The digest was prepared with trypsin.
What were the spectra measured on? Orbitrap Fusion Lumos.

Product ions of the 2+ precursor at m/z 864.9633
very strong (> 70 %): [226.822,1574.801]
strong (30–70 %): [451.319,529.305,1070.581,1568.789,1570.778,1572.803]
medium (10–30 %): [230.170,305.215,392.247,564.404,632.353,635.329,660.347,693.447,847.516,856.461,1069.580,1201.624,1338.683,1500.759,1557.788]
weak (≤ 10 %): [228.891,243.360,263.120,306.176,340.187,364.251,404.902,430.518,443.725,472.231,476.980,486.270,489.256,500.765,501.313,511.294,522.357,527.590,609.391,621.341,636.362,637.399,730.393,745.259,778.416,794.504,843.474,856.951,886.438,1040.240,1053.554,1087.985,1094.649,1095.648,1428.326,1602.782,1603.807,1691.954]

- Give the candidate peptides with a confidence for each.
  (+304.21)-SHMPEILQWQR, 98%

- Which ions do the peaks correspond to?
  489.26,y3
730.39,y5
1069.58,y8
392.25,b1
529.31,b2
660.35,b3
886.44,b5
443.73,b5^2
472.23,y3-17
511.29,b2-18
364.25,a1
501.31,a2
632.35,a3
340.19,int PEI
305.22,cleaved tag

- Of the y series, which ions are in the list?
  y3, y5 and y8.

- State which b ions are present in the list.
  b1, b2, b3 and b5.

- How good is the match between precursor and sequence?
  The theoretical m/z is 864.9624, which gives an error of +1.1 ppm.